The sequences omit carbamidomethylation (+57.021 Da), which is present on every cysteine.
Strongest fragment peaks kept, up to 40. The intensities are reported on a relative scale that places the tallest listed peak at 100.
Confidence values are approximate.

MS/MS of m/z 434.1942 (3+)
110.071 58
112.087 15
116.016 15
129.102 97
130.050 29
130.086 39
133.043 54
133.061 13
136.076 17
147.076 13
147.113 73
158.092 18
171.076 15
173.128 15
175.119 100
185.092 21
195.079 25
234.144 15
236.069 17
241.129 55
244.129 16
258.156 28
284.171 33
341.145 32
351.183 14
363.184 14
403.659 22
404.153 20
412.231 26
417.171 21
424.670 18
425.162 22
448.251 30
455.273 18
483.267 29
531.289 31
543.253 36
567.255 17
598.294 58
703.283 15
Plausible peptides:
- TRPGADCGSDHK (confidence 99%)
Modifications: only the fixed ones
Elemental formula: C50H81N19O20S
Error: -1.4 ppm
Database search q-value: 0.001
Neutral mass: 1299.561 Da
Order not shown by the fragments: T1-R2, P3-G4, G8-D10
Interpreted peaks:
110.071 58 immonium H
112.087 15 immonium R-NH3
116.016 15 none
129.102 97 y1-H2O
130.050 29 none
130.086 39 y1-NH3
133.043 54 immonium C(cam)
133.061 13 none
136.076 17 none
147.076 13 none
147.113 73 y1
158.092 18 none
171.076 15 none
173.128 15 none
175.119 100 none
185.092 21 none
195.079 25 none
234.144 15 none
236.069 17 none
241.129 55 b2-NH3
244.129 16 none
258.156 28 b2
284.171 33 y2
341.145 32 internal PGAD
351.183 14 none
363.184 14 none
403.659 22 none
404.153 20 none
412.231 26 b4
417.171 21 none
424.670 18 none
425.162 22 none
448.251 30 none
455.273 18 a5
483.267 29 b5
531.289 31 none
543.253 36 y5
567.255 17 none
598.294 58 b6
703.283 15 y6

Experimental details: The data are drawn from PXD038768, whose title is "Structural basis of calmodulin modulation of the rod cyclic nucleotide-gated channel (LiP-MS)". The sample was prepared from Bos taurus. The sample: material: rod outer segment membranes. Cleaved with trypsin. MS/MS on Orbitrap Exploris 480, fragmentation by HCD.